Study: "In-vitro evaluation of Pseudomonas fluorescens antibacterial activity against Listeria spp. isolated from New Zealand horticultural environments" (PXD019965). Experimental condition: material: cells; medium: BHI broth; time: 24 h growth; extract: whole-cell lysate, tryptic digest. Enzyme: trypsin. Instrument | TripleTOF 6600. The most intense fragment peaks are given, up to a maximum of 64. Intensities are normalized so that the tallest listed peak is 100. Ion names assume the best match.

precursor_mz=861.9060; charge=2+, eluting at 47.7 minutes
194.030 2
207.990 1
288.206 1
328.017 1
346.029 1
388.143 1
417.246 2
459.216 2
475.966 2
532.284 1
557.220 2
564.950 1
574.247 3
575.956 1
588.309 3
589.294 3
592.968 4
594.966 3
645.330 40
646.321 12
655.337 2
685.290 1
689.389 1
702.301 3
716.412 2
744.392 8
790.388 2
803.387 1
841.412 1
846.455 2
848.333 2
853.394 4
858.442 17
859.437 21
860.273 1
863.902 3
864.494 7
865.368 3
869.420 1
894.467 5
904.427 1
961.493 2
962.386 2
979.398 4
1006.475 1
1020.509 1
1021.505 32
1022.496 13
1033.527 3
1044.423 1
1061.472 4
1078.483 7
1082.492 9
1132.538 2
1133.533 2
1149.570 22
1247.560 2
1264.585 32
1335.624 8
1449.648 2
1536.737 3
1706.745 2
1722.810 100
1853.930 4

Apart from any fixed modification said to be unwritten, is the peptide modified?
No reportable modification.

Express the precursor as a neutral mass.
1721.797 Da, obtained as 2 × (m/z − 1.00728).

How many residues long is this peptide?
Number of residues: 16.

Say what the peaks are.
288.206 [y2+]; 417.246 [y3+]; 588.309 [y5+]; 645.330 [y6+]; 744.392 [y7+]; 858.442 [y8+]; 1021.505 [y9+]; 1149.570 [y10+]; 1264.585 [y11+]; 1335.624 [y12+]; 1449.648 [y13+]; 459.216 [b5+]; 574.247 [b6+]; 702.301 [b7+]; 865.368 [b8+]; 979.398 [b9+]; 1078.483 [b10+]; 841.412 [y8-NH3+]; 1132.538 [y10-NH3+]; 1247.560 [y11-NH3+]; 557.220 [b6-NH3+]; 685.290 [b7-NH3+]; 848.333 [b8-NH3+]; 962.386 [b9-NH3+]; 1061.472 [b10-NH3+]; 853.394 [p-NH3++]; 1722.810 [p+]; 388.143 [internal SNAD]; 1133.533 [y10-NH3+ isotope]

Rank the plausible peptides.
VSSNADQYNVGGNEIR
Posterior probability: 99%

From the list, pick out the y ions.
y2, y3, y5, y6, y7, y8, y9, y10, y11, y12 and y13.